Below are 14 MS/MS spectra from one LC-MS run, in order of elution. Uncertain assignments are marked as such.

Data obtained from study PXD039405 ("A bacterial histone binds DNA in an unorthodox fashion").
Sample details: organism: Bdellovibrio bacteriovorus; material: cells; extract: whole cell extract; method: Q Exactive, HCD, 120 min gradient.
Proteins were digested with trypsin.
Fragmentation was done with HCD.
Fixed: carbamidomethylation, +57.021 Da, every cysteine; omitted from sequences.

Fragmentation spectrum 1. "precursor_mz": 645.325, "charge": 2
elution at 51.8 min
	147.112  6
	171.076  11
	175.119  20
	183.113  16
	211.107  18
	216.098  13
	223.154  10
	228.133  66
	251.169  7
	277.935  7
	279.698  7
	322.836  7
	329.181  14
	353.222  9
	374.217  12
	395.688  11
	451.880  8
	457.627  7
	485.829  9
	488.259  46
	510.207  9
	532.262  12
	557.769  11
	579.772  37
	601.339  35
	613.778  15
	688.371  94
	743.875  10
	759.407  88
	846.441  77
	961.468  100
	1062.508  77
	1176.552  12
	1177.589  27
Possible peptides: {"INTSAEMPDLAK": "more likely than not, 70%", "something unlisted": "less likely, 30%"}
Annotation: 147.11 y1; 961.47 y9; 1062.51 y10; 1176.55 y11; 228.13 b2; 329.18 b3; 579.77 y11-H2O^2; 211.11 b2-NH3

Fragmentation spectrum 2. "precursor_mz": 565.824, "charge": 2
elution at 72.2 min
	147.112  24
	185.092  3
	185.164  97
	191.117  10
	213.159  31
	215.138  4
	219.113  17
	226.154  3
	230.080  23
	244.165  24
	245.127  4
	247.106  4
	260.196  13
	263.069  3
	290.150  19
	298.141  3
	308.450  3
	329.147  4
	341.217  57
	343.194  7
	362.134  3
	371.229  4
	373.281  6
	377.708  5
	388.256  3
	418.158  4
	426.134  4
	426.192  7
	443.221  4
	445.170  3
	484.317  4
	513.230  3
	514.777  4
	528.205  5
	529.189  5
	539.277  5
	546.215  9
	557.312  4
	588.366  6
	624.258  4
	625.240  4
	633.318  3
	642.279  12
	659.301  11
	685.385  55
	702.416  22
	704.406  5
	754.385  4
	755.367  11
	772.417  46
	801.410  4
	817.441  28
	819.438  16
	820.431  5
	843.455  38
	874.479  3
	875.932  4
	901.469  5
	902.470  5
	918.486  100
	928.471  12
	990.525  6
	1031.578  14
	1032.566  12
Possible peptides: {"VLTDNSQILK": "almost certain, 99%"}
Bond coverage: 8 of 9
Annotation: 147.11 y1; 260.20 y2; 373.28 y3; 588.37 y5; 702.42 y6; 817.44 y7; 918.49 y8; 1031.58 y9; 213.16 b2; 484.32 y4-NH3; 685.39 y6-NH3; 343.19 y6-NH3^2; 901.47 y8-NH3; 185.16 a2; 557.31 precursor-NH3^2; 215.14 int(LT); 418.16 int(TDNS); 445.17 int(DNSQ); 902.47 y8-NH3 M+1
Looks chimeric with: AAFASPAEQLK, 2+, precursor 566.80. Ions: 290.15 b3; 388.26 y3; 772.42 y7; 843.46 y8; 990.53 y9

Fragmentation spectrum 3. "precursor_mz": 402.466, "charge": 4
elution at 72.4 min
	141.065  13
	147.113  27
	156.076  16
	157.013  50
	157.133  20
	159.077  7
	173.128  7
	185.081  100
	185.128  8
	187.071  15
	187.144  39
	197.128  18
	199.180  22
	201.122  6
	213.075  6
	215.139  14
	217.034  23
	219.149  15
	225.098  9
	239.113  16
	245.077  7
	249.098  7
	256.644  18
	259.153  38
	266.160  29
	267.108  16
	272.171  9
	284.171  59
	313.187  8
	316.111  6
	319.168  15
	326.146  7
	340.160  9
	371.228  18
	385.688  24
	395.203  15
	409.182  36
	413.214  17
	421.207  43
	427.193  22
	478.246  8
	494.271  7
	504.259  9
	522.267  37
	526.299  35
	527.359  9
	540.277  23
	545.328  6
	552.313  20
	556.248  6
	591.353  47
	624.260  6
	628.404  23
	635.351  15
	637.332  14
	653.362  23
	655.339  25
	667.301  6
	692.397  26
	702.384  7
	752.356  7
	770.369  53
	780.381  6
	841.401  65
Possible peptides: {"TTHSLLIADELEHK": "almost certain, 99%"}
Bond coverage: 11 of 13
Annotation: 147.11 y1; 284.17 y2; 413.21 y3; 526.30 y4; 655.34 y5; 770.37 y6; 385.69 y6^2; 841.40 y7; 421.21 y7^2; 340.16 b3; 427.19 b4; 540.28 b5; 653.36 b6; 266.16 y2-H2O; 395.20 y3-H2O; 637.33 y5-H2O; 319.17 y5-H2O^2; 752.36 y6-H2O; 409.18 b4-H2O; 522.27 b5-H2O; 635.35 b6-H2O; 157.13 int(IA-CO); 159.08 int(AD-CO); 173.13 int(SL-CO); 185.13 int(IA); 187.07 int(AD); 201.12 int(SL); 225.10 int(HS); 239.11 int(TH); 245.08 int(DE); 249.10 int(EH-H2O); 267.11 int(EH); 316.11 int(ADE); 326.15 int(THS)

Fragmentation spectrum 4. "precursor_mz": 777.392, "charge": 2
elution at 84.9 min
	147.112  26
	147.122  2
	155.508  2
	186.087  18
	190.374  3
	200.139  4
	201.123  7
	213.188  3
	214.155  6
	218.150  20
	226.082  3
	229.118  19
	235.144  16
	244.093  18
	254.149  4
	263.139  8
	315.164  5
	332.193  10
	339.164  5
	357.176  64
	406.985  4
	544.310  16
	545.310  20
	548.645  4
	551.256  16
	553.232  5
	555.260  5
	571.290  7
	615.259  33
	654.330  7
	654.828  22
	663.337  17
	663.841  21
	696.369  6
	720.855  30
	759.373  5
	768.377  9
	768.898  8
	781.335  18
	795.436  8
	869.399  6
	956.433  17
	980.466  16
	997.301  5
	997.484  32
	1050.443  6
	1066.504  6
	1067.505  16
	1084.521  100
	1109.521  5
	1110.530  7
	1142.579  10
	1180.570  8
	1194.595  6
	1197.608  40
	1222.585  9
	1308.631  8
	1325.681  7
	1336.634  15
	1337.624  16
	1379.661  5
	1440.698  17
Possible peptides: none found

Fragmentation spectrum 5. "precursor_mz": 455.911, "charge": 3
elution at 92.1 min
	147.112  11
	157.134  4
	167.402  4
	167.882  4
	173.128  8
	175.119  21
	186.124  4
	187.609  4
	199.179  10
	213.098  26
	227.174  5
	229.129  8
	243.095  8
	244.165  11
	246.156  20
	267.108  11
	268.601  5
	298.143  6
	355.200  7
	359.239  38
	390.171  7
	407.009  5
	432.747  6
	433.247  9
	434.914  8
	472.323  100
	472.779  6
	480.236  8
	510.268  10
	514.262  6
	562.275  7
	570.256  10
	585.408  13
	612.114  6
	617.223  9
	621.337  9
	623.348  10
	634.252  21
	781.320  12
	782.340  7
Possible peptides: {"KM(+15.99)DENFLLIAR": "almost certain, 99%"}
Bond coverage: 6 of 10
Annotation: 175.12 y1; 246.16 y2; 359.24 y3; 472.32 y4; 585.41 y5; 634.25 b5; 781.32 b6; 229.13 y2-NH3; 617.22 b5-NH3; 199.18 int(LL-CO); 227.17 int(LL)

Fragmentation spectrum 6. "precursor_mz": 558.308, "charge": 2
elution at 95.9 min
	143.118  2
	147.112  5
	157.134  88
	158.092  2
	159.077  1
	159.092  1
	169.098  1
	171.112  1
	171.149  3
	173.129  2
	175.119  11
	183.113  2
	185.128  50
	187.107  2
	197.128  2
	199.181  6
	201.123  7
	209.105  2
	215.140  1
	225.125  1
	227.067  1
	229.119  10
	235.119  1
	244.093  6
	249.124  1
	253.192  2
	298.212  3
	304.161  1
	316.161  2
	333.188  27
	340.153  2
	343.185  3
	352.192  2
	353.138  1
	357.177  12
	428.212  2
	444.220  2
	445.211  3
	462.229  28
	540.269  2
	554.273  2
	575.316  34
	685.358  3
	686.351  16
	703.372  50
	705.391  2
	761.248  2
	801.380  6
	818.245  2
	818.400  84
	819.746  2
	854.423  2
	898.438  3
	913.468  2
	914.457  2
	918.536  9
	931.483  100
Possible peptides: {"AILDQLEGTR": "almost certain, 99%"}
Bond coverage: 7 of 9
Annotation: 175.12 y1; 333.19 y3; 462.23 y4; 575.32 y5; 703.37 y6; 352.19 y6^2; 818.40 y7; 931.48 y8; 185.13 b2; 298.21 b3; 158.09 y1-NH3; 316.16 y3-NH3; 444.22 y4-H2O; 685.36 y6-H2O; 686.35 y6-NH3; 343.19 y6-H2O^2; 801.38 y7-NH3; 913.47 y8-H2O; 914.46 y8-NH3; 157.13 a2; 159.08 int(GT); 201.12 int(LD-CO); 229.12 int(LD); 244.09 int(DQ); 357.18 int(LDQ); 428.21 int(QLEG)

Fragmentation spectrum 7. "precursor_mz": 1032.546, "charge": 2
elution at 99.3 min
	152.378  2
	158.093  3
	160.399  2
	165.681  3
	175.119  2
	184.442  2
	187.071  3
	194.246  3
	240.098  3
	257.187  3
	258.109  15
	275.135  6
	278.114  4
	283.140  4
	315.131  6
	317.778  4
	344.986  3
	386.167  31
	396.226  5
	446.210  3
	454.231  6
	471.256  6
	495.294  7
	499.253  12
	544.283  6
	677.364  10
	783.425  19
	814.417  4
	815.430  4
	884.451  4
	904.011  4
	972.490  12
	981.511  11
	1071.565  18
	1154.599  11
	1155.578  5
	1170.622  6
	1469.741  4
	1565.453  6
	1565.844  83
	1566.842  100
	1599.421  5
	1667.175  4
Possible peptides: {"AGEQIPGGALVVASHPEYIR": "highly likely, 90%"}
Bond coverage: 9 of 19
Annotation: 175.12 y1; 677.36 y5; 814.42 y6; 972.49 y8; 1071.57 y9; 1170.62 y10; 1565.84 y15; 783.43 y15^2; 904.01 y17^2; 258.11 b3; 386.17 b4; 499.25 b5; 158.09 y1-NH3; 240.10 b3-H2O; 471.26 a5; 187.07 int(GE); 283.14 int(PGGA); 315.13 int(GEQ); 396.23 int(QIPG); 495.29 int(PGGALV); 1566.84 y15 M+1

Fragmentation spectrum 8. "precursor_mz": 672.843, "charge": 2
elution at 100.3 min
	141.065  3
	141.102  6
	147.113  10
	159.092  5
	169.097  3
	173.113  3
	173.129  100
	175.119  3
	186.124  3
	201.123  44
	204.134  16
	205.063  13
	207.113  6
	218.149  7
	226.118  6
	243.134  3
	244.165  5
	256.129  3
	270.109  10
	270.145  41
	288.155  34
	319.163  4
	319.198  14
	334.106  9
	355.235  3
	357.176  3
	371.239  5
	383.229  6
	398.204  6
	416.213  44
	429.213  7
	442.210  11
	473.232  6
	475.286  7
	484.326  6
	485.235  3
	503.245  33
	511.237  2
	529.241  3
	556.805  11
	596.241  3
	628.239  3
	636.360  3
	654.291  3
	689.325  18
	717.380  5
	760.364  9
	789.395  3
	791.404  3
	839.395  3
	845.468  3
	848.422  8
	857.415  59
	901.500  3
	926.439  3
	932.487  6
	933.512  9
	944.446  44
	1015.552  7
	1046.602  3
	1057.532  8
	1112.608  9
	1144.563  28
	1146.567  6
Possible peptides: {"SISISPAWSPDGK": "almost certain, 99%"}
Bond coverage: 11 of 12
Annotation: 147.11 y1; 204.13 y2; 319.16 y3; 416.21 y4; 503.25 y5; 689.33 y6; 760.36 y7; 857.42 y8; 429.21 y8^2; 944.45 y9; 1057.53 y10; 1144.56 y11; 201.12 b2; 288.16 b3; 186.12 y2-H2O; 398.20 y4-H2O; 485.24 y5-H2O; 926.44 y9-H2O; 270.15 b3-H2O; 383.23 b4-H2O; 173.13 a2; 141.10 int(PA-CO); 169.10 int(PA); 256.13 int(SPA); 270.11 int(PDG); 442.21 int(SPAW); 654.29 int(PAWSPD); 159.09 imm. W

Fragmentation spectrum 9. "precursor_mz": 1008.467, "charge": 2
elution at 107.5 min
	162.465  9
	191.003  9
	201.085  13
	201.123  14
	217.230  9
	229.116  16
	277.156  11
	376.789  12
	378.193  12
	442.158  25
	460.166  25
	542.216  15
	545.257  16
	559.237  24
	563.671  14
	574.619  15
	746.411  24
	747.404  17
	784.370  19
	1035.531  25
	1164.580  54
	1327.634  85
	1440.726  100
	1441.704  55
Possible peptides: none found

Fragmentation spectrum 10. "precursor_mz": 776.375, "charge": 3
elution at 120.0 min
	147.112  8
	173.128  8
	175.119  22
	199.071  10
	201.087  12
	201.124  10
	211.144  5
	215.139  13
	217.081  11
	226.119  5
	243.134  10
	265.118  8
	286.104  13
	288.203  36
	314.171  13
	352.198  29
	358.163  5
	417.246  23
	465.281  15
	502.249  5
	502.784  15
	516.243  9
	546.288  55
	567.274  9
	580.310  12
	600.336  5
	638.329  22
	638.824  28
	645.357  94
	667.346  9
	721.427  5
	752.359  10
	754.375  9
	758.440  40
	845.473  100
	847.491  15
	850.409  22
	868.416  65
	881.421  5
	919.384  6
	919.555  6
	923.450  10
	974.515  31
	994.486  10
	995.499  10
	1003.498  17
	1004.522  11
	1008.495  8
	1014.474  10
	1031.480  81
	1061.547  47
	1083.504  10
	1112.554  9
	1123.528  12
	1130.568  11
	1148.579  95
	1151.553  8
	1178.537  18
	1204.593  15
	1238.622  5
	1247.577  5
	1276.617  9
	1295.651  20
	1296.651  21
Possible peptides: no confident match

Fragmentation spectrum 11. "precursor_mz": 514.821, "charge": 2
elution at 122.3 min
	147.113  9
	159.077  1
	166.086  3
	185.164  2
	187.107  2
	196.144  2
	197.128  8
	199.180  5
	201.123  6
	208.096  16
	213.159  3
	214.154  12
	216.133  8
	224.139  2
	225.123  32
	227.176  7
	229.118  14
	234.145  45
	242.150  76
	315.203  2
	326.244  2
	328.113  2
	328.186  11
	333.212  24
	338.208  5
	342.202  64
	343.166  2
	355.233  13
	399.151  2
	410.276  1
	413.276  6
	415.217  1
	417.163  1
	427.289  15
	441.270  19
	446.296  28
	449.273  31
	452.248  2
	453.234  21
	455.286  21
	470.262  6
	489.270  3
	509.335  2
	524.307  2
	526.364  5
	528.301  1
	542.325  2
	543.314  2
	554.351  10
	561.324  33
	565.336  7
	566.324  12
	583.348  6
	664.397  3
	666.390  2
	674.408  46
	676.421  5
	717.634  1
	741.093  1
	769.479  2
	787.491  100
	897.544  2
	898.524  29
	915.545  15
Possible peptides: {"IQLLDLVSK": "almost certain, 99%"}
Bond coverage: 8 of 8
Annotation: 147.11 y1; 234.15 y2; 333.21 y3; 446.30 y4; 561.32 y5; 674.41 y6; 787.49 y7; 915.55 y8; 242.15 b2; 355.23 b3; 583.35 b5; 216.13 y2-H2O; 315.20 y3-H2O; 543.31 y5-H2O; 769.48 y7-H2O; 897.54 y8-H2O; 898.52 y8-NH3; 449.27 y8-H2O^2; 224.14 b2-H2O; 225.12 b2-NH3; 338.21 b3-NH3; 565.34 b5-H2O; 214.15 a2; 185.16 int(LV-CO); 187.11 int(VS); 199.18 int(LL-CO); 201.12 int(LD-CO); 213.16 int(LV); 227.18 int(LL); 229.12 int(LD); 328.19 int(DLV); 342.20 int(LLD); 415.22 int(DLVS); 441.27 int(LDLV); 455.29 int(LLDL); 470.26 int(QLLD)

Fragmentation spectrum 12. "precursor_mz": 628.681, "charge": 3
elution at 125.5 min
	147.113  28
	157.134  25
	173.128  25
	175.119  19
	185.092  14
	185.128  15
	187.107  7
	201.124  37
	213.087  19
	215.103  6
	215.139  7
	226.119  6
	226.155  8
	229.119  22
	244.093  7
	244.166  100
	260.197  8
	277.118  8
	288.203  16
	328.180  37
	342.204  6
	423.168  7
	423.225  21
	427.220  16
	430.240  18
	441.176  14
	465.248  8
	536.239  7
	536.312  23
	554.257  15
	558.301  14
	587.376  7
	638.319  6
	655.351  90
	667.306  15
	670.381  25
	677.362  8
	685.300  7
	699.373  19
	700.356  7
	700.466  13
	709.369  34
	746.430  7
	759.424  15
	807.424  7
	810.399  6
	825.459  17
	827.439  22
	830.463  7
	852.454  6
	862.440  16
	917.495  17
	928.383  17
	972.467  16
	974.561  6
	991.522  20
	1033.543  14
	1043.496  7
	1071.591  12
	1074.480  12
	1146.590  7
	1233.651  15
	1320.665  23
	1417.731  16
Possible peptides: {"LTLSEM(+15.99)AILAGLPQAPSR": "highly likely, 90%"}
Bond coverage: 6 of 17
Annotation: 175.12 y1; 430.24 y4; 558.30 y5; 655.35 y6; 328.18 y6^2; 825.46 y8; 215.14 b2
Looks chimeric with: TDHSIMQDMQYIFEK, 3+, precursor 629.29. Ions: 147.11 y1; 423.23 y3; 441.18 b4; 536.31 y4; 554.26 b5; 685.30 b6; 699.37 y5; 928.38 b8

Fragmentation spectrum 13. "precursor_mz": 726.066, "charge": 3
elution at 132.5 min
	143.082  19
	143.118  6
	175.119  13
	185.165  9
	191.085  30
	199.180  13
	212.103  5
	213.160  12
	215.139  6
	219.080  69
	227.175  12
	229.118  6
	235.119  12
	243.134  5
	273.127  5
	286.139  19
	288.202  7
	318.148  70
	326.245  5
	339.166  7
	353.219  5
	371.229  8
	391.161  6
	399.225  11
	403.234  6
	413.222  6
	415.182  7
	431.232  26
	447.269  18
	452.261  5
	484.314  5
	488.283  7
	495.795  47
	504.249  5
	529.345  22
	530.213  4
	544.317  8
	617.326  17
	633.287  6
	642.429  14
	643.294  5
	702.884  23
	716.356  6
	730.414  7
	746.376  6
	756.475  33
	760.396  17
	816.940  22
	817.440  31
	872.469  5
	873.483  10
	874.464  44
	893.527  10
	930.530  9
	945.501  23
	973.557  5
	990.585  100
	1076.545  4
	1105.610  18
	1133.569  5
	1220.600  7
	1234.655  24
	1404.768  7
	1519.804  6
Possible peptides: {"SMVLILDGIEDPHNLGAILR": "almost certain, 99%"}
Bond coverage: 15 of 19
Annotation: 175.12 y1; 288.20 y2; 529.35 y5; 642.43 y6; 756.48 y7; 893.53 y8; 447.27 y8^2; 990.59 y9; 495.80 y9^2; 1105.61 y10; 1234.66 y11; 1404.77 y13; 702.88 y13^2; 760.40 y14^2; 816.94 y15^2; 873.48 y16^2; 219.08 b2; 318.15 b3; 431.23 b4; 544.32 b5; 973.56 y9-NH3; 413.22 b4-H2O; 191.09 a2; 403.23 a4; 185.17 int(VL-CO); 199.18 int(LI-CO); 213.16 int(VL); 215.14 int(IE-CO); 227.18 int(LI); 229.12 int(LD); 235.12 int(PH); 243.13 int(IE); 286.14 int(LDG); 326.25 int(VLI); 399.23 int(ILDG); 415.18 int(DGIE); 817.44 y15^2 M+1

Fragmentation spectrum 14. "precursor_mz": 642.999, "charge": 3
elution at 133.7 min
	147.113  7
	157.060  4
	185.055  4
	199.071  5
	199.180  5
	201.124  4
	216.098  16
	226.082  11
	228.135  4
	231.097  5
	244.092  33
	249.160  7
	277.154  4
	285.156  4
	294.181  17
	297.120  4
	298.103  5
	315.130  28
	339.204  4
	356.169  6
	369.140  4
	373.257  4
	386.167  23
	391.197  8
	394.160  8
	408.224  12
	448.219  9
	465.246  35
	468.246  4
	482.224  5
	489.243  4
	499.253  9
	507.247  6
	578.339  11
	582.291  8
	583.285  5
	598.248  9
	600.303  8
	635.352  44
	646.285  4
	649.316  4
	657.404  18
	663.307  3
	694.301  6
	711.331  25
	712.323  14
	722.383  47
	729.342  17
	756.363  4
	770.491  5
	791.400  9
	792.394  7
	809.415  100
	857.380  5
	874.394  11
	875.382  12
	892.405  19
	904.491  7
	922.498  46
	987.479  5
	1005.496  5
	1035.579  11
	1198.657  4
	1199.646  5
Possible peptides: {"NEAALTEYLLSSGLGNFK": "almost certain, 99%"}
Bond coverage: 15 of 17
Annotation: 147.11 y1; 294.18 y2; 408.22 y3; 465.25 y4; 635.35 y6; 722.38 y7; 809.42 y8; 922.50 y9; 1035.58 y10; 1198.66 y11; 244.09 b2; 315.13 b3; 386.17 b4; 499.25 b5; 600.30 b6; 729.34 b7; 892.41 b8; 1005.50 b9; 277.15 y2-NH3; 391.20 y3-NH3; 448.22 y4-NH3; 791.40 y8-H2O; 792.39 y8-NH3; 904.49 y9-H2O; 226.08 b2-H2O; 297.12 b3-H2O; 298.10 b3-NH3; 369.14 b4-NH3; 482.22 b5-NH3; 582.29 b6-H2O; 711.33 b7-H2O; 874.39 b8-H2O; 875.38 b8-NH3; 987.48 b9-H2O; 216.10 a2; 201.12 int(LS); 228.14 int(GLG); 231.10 int(TE); 285.16 int(LGN); 394.16 int(TEY); 507.25 int(LTEY)